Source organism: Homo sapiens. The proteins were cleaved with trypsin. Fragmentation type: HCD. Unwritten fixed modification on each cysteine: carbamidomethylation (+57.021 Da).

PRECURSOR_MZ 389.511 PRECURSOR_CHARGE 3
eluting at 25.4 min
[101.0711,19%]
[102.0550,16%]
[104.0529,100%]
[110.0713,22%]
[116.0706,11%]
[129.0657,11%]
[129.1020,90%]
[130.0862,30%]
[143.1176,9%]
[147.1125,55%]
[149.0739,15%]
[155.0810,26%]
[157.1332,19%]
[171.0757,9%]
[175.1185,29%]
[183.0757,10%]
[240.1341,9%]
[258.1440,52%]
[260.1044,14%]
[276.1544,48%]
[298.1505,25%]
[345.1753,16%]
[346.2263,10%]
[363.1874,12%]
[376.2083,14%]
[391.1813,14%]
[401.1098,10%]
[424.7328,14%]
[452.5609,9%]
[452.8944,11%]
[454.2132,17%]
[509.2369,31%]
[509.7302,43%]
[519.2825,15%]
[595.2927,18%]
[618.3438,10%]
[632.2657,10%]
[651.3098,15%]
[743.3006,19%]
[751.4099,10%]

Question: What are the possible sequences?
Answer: MQCEVKDEK (high)

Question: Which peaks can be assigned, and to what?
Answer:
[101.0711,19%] immonium Q
[102.0550,16%] immonium E
[104.0529,100%] immonium M
[110.0713,22%] ?
[116.0706,11%] ?
[129.0657,11%] ?
[129.1020,90%] y1-H2O
[130.0862,30%] y1-NH3
[143.1176,9%] ?
[147.1125,55%] y1
[149.0739,15%] ?
[155.0810,26%] ?
[157.1332,19%] ?
[171.0757,9%] ?
[175.1185,29%] ?
[183.0757,10%] ?
[240.1341,9%] ?
[258.1440,52%] y2-H2O
[260.1044,14%] b2
[276.1544,48%] y2
[298.1505,25%] ?
[345.1753,16%] ?
[346.2263,10%] ?
[363.1874,12%] ?
[376.2083,14%] ?
[391.1813,14%] y3
[401.1098,10%] ?
[424.7328,14%] ?
[452.5609,9%] ?
[452.8944,11%] ?
[454.2132,17%] y7^2
[509.2369,31%] y8-H2O^2
[509.7302,43%] y8-NH3^2
[519.2825,15%] ?
[595.2927,18%] ?
[618.3438,10%] y5
[632.2657,10%] ?
[651.3098,15%] ?
[743.3006,19%] ?
[751.4099,10%] ?

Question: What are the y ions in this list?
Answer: y1, y2, y3, y5 and y7.